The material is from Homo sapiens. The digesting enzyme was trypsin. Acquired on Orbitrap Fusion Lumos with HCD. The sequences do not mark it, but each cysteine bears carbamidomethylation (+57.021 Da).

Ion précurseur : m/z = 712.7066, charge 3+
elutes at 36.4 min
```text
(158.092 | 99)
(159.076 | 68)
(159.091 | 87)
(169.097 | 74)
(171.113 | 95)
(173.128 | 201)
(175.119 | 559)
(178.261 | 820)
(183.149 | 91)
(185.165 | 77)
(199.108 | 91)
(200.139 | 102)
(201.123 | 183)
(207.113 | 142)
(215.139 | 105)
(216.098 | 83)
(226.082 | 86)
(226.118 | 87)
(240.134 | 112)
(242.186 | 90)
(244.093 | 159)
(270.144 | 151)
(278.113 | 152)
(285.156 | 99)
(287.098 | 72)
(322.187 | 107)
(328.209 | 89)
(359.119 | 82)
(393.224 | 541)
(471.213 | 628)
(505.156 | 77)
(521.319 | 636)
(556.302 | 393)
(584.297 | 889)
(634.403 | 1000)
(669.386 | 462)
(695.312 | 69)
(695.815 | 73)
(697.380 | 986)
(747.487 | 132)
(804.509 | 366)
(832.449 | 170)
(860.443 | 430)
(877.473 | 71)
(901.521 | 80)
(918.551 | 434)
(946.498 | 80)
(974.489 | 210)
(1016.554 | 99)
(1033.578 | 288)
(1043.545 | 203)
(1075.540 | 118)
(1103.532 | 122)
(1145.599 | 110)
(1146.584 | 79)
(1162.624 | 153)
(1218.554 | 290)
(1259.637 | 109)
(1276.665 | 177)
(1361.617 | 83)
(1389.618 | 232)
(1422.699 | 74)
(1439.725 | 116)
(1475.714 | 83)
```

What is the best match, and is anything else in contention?
RGPCIIYNEDNGIIKAFR, 99%

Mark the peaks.
- 158.092: y1-NH3
- 171.113: GI internal
- 175.119: y1
- 200.139: KA internal
- 216.098: NE-CO internal
- 226.082: NE-H2O internal
- 242.186: IK internal
- 244.093: NE internal
- 278.113: YN internal
- 285.156: NGI internal
- 287.098: DNG internal
- 322.187: y2
- 359.119: NED internal
- 393.224: y3
- 471.213: b4
- 521.319: y4
- 556.302: a5
- 584.297: b5
- 634.403: y5
- 669.386: a6
- 695.312: b12(2+)
- 695.815: b12(2+) M+1
- 697.380: b6
- 747.487: y6
- 804.509: y7
- 832.449: a7
- 860.443: b7
- 901.521: y8-NH3
- 918.551: y8
- 946.498: a8
- 974.489: b8
- 1016.554: y9-NH3
- 1033.578: y9
- 1075.540: a9
- 1103.532: b9
- 1145.599: y10-NH3
- 1162.624: y10
- 1218.554: b10
- 1259.637: y11-NH3
- 1276.665: y11
- 1361.617: a12
- 1389.618: b12
- 1422.699: y12-NH3
- 1439.725: y12

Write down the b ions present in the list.
b4, b5, b6, b7, b8, b9, b10 and b12.